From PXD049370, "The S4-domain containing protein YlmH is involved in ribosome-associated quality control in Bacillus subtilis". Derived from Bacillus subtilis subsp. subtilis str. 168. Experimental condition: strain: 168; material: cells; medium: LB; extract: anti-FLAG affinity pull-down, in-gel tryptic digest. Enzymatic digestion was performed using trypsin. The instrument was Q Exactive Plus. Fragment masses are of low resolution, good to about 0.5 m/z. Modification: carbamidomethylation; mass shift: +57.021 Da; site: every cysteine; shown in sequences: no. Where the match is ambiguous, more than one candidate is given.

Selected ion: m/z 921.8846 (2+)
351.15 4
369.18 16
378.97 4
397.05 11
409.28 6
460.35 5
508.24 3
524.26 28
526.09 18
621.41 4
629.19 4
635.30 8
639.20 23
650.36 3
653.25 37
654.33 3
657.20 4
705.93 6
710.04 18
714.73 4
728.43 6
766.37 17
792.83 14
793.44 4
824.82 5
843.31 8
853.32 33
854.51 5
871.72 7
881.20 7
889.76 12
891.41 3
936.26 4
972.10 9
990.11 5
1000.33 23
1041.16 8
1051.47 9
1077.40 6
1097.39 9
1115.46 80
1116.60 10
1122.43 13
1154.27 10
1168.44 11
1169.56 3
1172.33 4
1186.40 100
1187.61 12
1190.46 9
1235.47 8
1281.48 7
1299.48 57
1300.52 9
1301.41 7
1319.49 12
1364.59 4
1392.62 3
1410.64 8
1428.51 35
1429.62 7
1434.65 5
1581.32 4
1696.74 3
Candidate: EEGVELADM(+15.99)SLEDM(+15.99)DK
Reliability: high, 99%
Chemical formula: C73H119N17O34S2 | Precursor mass error: -0.0 ppm | Share of listed intensity explained: 74% | Bonds covered: 11 of 15 | From protein: Uncharacterized protein YabN (yabN, P37556) | Location: 462-477 | Neutral mass: 1841.755 Da
Matched peaks:
mz,ion
409.28,y3
524.26,y4
653.25,y5
766.37,y6
853.32,y7
1000.33,y8
1115.46,y9
1186.40,y10
1299.48,y11
650.36,y11++
1428.51,y12
714.73,y12++
792.83,y14++
657.20,b6
728.43,b7
843.31,b8
1077.40,b10
1190.46,b11
1319.49,b12
1434.65,b13
1097.39,y9-H2O
1168.44,y10-H2O
1281.48,y11-H2O
397.05,b4-H2O
526.09,b5-H2O
639.20,b6-H2O
1172.33,b11-H2O
629.19,a6
654.33,y5 isotope
854.51,y7 isotope
1116.60,y9 isotope
1169.56,y10-H2O isotope
1300.52,y11 isotope
1429.62,y12 isotope